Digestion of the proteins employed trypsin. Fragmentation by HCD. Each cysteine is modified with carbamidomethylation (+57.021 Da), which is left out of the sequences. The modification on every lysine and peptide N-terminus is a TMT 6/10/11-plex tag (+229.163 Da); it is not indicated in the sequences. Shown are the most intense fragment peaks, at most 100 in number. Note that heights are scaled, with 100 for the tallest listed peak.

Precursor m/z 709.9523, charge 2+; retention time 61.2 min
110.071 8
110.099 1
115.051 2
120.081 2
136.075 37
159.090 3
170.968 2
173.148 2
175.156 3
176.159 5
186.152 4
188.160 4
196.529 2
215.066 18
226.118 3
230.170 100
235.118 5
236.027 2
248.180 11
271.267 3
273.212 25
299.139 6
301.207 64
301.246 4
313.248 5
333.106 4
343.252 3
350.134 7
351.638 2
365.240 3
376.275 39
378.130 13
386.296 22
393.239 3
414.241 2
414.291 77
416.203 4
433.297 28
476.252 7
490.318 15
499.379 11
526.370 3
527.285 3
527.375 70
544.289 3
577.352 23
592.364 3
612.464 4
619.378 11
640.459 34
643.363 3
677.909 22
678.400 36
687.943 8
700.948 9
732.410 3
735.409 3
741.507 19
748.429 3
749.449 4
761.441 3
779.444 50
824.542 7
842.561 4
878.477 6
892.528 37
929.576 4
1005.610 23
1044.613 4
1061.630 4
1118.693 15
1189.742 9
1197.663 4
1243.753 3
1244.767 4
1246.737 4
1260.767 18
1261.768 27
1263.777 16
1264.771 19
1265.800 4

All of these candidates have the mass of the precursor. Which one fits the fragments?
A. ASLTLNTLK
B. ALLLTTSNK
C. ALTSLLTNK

Selected: B, ALLLTTSNK. The b and y ion matches total 3 for A, 14 for B and 7 for C.

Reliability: 0.99
Assignments: y1 at 376.275, y2 at 490.318, y3 at 577.352, y4 at 678.400, y5 at 779.444, y6 at 892.528, y7 at 1005.610, y8 at 1118.693, b1 at 301.207, b2 at 414.291, b3 at 527.375, b4 at 640.459, b5 at 741.507, b6 at 842.561, y5-H2O at 761.441, b6-H2O at 824.542, a1 at 273.212, a2 at 386.296, a3 at 499.379, a4 at 612.464, p-H2O^2 at 700.948, intact tag at 230.170